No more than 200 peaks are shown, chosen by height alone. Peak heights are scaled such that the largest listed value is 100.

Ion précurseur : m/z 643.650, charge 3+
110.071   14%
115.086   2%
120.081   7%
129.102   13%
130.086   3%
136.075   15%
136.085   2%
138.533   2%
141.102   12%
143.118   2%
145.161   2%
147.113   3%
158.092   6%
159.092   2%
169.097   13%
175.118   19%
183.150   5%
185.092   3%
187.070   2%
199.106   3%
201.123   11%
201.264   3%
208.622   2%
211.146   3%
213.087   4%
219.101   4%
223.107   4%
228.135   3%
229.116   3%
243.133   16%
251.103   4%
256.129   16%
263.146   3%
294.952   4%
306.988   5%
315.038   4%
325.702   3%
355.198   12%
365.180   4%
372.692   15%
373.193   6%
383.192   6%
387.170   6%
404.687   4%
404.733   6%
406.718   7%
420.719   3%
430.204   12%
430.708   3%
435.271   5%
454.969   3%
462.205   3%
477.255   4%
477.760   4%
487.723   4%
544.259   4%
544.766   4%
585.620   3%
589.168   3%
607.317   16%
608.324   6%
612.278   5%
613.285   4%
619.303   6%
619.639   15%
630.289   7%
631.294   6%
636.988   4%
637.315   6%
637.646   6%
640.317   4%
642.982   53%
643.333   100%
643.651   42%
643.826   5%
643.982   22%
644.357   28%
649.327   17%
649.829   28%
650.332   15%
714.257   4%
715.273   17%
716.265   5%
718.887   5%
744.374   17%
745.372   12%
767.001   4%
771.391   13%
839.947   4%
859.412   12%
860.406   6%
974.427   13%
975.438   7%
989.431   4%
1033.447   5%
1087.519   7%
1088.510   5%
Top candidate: [+42.0106]-AGSMKDPLLDDHGDFIR
Estimated probability: 0.90
Modified residues: acetylation on the N-terminus
Matched intensity: 24%
Bonds covered: 8 of 16
Source protein: Unconventional myosin-VI (MYO6, Q9UM54)
Position in protein: 303-319
Taxon: Homo sapiens
Fragment annotation: 110.071 imm H, 120.081 imm F, 158.092 y1-NH3+, 175.118 y1+, 372.692 y6++, 373.193 y6++ isotope, 430.204 y7++, 430.708 y7++ isotope, 435.271 y3+, 487.723 y8++, 544.259 y9++, 544.766 y9++ isotope, 607.317 y5+, 608.324 y5+ isotope, 640.317 y11-H2O++, 649.327 y11++, 744.374 y6+, 745.372 y6+ isotope, 859.412 y7+, 974.427 y8+, 975.438 y8+ isotope, 1087.519 y9+

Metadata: This sample is of Homo sapiens origin. Proteins were subjected to digestion with trypsin. The peptide ions were fragmented by HCD.